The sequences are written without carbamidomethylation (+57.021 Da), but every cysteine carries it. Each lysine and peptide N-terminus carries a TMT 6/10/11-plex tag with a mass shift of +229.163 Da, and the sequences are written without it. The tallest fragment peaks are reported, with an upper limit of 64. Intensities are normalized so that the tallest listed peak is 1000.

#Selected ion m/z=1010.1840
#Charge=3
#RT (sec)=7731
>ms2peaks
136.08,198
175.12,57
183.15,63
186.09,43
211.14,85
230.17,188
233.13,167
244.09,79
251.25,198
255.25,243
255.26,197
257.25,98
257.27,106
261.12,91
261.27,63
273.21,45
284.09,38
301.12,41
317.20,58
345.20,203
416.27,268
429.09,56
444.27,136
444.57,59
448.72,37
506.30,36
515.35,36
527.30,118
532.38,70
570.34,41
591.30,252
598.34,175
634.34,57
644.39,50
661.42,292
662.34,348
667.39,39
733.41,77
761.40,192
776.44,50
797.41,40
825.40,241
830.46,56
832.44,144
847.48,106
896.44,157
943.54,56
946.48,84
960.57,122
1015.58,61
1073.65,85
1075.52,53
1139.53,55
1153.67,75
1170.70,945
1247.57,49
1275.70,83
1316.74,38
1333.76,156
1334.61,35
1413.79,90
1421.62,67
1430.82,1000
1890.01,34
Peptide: DVM(+15.99)AYANEGDSSLPYPIIADEKR (secure)
Elemental formula: C127[13C]8H212N30[15N]2O44S | Theoretical neutral mass: 3027.5265 Da | Matched intensity: 82% | Cleavages seen: 17 of 22 | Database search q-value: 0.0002 | Protein match: Peroxiredoxin-6 (A0A3Q2E494) | Protein's organism: Cyprinodon variegatus
Peak identities:
175.12	y1
532.38	y2
661.42	y3
776.44	y4
847.48	y5
960.57	y6
1073.65	y7
1170.70	y8
1333.76	y9
667.39	y9 2+
1430.82	y10
1890.01	y15
345.20	b1
444.27	b2
591.30	b3
662.34	b4
825.40	b5
896.44	b6
1139.53	b8
515.35	y2-NH3
644.39	y3-NH3
830.46	y5-NH3
943.54	y6-NH3
1153.67	y8-NH3
1316.74	y9-NH3
1413.79	y10-NH3
527.30	b3-CH4SO
598.34	b4-CH4SO
761.40	b5-CH4SO
832.44	b6-CH4SO
946.48	b7-CH4SO
1075.52	b8-CH4SO
1247.57	b10-CH4SO
1334.61	b11-CH4SO
317.20	a1
416.27	a2
634.34	a4
797.41	a5
183.15	int. LP-CO
186.09	int. AN
211.14	int. LP
233.13	int. PY-CO
244.09	int. NE
261.12	int. PY
301.12	int. NEG
136.08	immonium Y
230.17	cleaved tag

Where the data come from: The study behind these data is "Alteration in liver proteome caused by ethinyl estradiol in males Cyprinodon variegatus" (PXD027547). Sample source (organism): Cyprinodon variegatus. Conditions of this sample: run type: fraction series; material: liver; sex: male; TMT mix: 5 ethinyl estradiol 100 ng/L pools and 5 solvent control (DMSO) pools; time: 7 days exposure. Proteins were cut into peptides with trypsin. Instrument | LTQ Orbitrap Elite.